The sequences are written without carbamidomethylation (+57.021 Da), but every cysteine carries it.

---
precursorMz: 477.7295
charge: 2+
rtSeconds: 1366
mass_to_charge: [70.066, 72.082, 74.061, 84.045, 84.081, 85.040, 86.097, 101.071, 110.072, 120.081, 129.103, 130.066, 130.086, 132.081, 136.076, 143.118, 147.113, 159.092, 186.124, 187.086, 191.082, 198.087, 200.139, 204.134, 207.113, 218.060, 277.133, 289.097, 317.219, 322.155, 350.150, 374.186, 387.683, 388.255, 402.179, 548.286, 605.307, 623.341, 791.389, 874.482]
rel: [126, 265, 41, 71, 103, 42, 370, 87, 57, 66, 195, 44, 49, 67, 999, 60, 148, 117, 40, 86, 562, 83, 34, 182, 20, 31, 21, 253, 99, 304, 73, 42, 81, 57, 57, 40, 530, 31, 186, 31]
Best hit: YWGCAIGK
Chance of being right: 99%
Alternative assignments: none
Elemental formula: C44H63N11O11S; Calculated monoisotopic mass: 953.4429 Da; Precursor error: +1.6 ppm; Cleavages seen: 7 of 7; Organism: Homo sapiens; Residues whose order the peaks leave open: none
Assigned peaks: imm K-NH3 84.081, imm L/I 86.097, y1-H2O 129.103, y1-NH3 130.086, imm Y 136.076, y1 147.113, imm W 159.092, y2-H2O 186.124, y2 204.134, int GC 218.060, int GCA 289.097, y3 317.219, a2 322.155, b2 350.150, y7-NH3²⁺ 387.683, y4 388.255, int GCAI 402.179, y5 548.286, y6 605.307, y7 791.389

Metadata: Sampled organism(s): Homo sapiens. Recorded for this sample: run type: fraction series; strain: Hep3B; material: cells; health: hepatocellular carcinoma; method: Q Exactive, data-dependent LC-MS/MS; fraction: fraction 8. Fragmented using HCD.